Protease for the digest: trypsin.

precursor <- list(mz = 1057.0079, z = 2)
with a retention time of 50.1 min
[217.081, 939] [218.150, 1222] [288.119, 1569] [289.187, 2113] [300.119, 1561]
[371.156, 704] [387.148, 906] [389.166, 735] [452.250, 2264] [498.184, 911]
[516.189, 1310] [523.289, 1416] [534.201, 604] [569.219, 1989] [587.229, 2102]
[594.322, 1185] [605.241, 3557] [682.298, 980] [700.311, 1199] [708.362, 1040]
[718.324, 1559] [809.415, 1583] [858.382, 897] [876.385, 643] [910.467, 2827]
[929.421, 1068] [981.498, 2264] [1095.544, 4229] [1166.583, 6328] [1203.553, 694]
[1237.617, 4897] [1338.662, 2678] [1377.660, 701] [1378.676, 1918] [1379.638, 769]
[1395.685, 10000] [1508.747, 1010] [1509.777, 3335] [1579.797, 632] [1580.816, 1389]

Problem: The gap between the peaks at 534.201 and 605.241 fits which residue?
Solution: Here the gap is 71.040, a match for alanine (A) with its residue mass of 71.037.

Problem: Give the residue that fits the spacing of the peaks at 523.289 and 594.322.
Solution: The observed gap, 71.033, agrees with the residue mass of alanine (A), 71.037.

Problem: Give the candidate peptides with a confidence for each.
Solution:
1. DTTSEALGTAANATTNAAYAAK (99%)

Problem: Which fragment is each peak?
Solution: 217.081 -> b2, 218.150 -> y2, 288.119 -> int(SEA), 289.187 -> y3, 300.119 -> b3-H2O, 387.148 -> b4-H2O, 389.166 -> int(TSEA), 452.250 -> y4, 516.189 -> b5-H2O, 523.289 -> y5, 534.201 -> b5, 587.229 -> b6-H2O, 594.322 -> y6, 605.241 -> b6, 700.311 -> b7-H2O, 708.362 -> y7, 718.324 -> b7, 809.415 -> y8, 858.382 -> b9-H2O, 876.385 -> b9, 910.467 -> y9, 929.421 -> b10-H2O, 981.498 -> y10, 1095.544 -> y11, 1166.583 -> y12, 1203.553 -> b13, 1237.617 -> y13, 1338.662 -> y14, 1377.660 -> y15-H2O, 1395.685 -> y15, 1579.797 -> y17

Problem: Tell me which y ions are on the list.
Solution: y2, y3, y4, y5, y6, y7, y8, y9, y10, y11, y12, y13, y14, y15 and y17.